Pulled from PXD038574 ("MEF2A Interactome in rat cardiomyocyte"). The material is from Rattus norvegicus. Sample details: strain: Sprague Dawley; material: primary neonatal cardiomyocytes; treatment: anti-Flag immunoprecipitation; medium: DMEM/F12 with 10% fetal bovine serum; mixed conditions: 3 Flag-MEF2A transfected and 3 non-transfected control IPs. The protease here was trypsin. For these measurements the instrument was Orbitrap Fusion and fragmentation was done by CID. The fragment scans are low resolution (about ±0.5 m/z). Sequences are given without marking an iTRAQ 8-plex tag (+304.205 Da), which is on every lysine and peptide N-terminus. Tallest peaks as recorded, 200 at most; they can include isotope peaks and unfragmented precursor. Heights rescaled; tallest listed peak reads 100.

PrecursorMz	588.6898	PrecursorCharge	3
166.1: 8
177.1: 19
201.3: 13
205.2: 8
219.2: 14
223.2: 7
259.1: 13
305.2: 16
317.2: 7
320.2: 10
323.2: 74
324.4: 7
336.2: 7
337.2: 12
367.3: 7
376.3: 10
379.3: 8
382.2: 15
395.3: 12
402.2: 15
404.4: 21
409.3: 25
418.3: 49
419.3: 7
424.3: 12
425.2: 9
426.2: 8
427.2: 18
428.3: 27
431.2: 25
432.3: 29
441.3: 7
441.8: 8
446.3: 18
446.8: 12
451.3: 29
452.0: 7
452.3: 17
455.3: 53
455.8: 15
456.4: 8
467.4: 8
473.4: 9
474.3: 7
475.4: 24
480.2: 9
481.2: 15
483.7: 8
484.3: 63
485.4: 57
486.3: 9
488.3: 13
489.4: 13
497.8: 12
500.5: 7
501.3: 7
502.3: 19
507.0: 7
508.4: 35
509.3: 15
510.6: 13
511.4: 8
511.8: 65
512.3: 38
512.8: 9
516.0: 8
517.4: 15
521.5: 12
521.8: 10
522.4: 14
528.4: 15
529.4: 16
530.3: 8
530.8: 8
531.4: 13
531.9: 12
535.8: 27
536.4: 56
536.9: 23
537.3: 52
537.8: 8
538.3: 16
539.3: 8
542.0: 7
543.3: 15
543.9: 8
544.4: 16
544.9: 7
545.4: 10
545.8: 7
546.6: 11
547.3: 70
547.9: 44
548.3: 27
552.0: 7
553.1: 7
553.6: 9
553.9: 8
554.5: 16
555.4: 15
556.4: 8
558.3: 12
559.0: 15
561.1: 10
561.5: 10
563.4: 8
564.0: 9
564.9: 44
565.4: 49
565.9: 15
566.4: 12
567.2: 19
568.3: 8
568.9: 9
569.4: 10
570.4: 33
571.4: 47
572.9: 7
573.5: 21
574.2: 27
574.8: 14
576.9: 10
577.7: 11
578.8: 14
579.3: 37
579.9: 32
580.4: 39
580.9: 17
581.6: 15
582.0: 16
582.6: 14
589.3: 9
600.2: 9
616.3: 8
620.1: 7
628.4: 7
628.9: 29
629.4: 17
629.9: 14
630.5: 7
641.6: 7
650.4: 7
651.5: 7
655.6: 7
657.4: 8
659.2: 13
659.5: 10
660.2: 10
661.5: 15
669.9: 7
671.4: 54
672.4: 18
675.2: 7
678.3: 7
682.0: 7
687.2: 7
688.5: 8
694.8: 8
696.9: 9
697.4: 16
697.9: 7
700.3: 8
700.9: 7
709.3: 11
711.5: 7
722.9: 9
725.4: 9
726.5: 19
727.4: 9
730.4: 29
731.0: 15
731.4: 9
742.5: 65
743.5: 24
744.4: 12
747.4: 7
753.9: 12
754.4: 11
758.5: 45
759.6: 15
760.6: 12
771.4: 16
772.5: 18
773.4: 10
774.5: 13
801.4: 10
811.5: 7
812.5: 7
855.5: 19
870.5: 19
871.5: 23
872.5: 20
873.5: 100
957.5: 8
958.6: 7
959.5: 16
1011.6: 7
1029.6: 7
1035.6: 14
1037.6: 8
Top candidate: AVIPSHLAYGK [98%]
Share of listed intensity explained: 18%
Organism: Rattus norvegicus
Observed mass: 1763.048 Da
Interpreted peaks: [(376.3, "b1"), (428.3, "y5++"), (451.3, "y1"), (455.3, "b6++"), (475.4, "b2"), (508.4, "y2"), (509.3, "y2 isotope"), (511.8, "b7++"), (547.3, "b8++"), (570.4, "b3-H2O"), (628.9, "b9++"), (671.4, "y3"), (672.4, "y3 isotope"), (742.5, "y4"), (743.5, "y4 isotope"), (772.5, "b5"), (773.4, "b5 isotope"), (855.5, "y5")]